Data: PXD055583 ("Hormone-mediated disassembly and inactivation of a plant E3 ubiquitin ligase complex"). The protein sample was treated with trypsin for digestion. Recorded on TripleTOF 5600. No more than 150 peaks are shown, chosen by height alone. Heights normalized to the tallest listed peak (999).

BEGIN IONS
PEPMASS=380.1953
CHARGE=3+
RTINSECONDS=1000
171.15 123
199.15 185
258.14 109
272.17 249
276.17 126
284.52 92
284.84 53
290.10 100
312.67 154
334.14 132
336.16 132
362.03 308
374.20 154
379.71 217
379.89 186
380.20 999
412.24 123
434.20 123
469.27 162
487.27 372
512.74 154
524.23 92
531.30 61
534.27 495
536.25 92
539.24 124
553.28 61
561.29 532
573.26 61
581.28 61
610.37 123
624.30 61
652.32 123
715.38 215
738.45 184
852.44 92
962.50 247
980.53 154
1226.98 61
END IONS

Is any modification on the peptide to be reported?
Nope.

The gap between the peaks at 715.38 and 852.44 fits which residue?
The interval measures 137.06 and matches histidine (H), residue mass 137.06.

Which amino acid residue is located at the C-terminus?
R = arginine.

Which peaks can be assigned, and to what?
272.17 -> y2, 434.20 -> b8²⁺, 487.27 -> y4, 534.27 -> y9²⁺, 539.24 -> b5, 652.32 -> b6, 715.38 -> y6, 852.44 -> y7, 962.50 -> y8-H2O

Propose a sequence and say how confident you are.
ASQHDINTPR (secure)

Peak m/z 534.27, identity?
Ion y9²⁺ is the peak at m/z 534.27: the last 9 residues (SQHDINTPR), charge 2+.

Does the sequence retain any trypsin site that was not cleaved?
Count: 0.

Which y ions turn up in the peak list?
y2, y4, y6, y7 and y9.

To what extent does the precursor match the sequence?
The error is +10.0 ppm relative to the theoretical m/z of 380.1915.